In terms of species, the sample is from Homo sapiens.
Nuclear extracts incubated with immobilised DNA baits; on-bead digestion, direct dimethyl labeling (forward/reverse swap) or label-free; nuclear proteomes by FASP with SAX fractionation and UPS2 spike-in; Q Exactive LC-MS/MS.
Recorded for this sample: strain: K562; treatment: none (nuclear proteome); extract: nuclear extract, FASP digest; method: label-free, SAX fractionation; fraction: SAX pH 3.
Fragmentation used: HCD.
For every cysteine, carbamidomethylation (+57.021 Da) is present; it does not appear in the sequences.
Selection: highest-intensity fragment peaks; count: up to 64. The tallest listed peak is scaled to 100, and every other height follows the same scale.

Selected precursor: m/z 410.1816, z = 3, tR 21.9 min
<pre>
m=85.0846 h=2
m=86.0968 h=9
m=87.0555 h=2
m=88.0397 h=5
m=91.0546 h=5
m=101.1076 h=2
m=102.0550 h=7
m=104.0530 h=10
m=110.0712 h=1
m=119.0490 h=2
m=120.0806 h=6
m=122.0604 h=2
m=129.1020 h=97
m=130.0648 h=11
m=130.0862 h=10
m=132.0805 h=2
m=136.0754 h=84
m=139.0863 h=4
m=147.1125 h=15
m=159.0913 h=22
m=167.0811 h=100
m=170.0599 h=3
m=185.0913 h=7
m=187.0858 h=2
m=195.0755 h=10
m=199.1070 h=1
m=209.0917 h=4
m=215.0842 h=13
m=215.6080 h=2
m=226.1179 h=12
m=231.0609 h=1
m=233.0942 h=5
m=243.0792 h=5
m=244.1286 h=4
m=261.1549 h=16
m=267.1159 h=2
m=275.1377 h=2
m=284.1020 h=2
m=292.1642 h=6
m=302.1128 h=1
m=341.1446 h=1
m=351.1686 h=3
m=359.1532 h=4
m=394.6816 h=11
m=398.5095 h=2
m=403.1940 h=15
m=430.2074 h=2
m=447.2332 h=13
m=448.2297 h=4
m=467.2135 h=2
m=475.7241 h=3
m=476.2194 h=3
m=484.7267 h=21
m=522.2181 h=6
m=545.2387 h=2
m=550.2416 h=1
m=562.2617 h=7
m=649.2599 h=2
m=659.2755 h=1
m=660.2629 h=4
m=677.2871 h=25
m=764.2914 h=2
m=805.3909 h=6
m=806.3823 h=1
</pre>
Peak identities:
y1: 147.1125
y2: 261.1549
y3: 447.2332
y4: 562.2617
y5: 677.2871
y6^2: 403.1940
y7^2: 484.7267
y8^2: 550.2416
y1-18: 129.1020
y1-17: 130.0862
y2-17: 244.1286
y3-17: 430.2074
y3-17^2: 215.6080
y4-17: 545.2387
y5-18: 659.2755
y5-17: 660.2629
y6-17^2: 394.6816
y7-18^2: 475.7241
b2-18: 243.0792
b5-18: 649.2599
b6-18: 764.2914
a1: 102.0550
a2: 233.0942
int DD: 231.0609
int YK: 292.1642
int DW: 302.1128
int KDD: 359.1532
int YKDD: 522.2181
imm. N: 87.0555
imm. D: 88.0397
imm. K: 101.1076
imm. M: 104.0530
imm. Y: 136.0754
imm. W: 159.0913
Candidate: EMYKDDWNK, very strong, 99%
Modified residues: none
Calculated monoisotopic mass: 1227.5230 Da
Explained intensity: 65%
Backbone bonds with an ion: 8 of 8
Measured neutral mass: 1227.523 Da
Order not shown by the fragments: none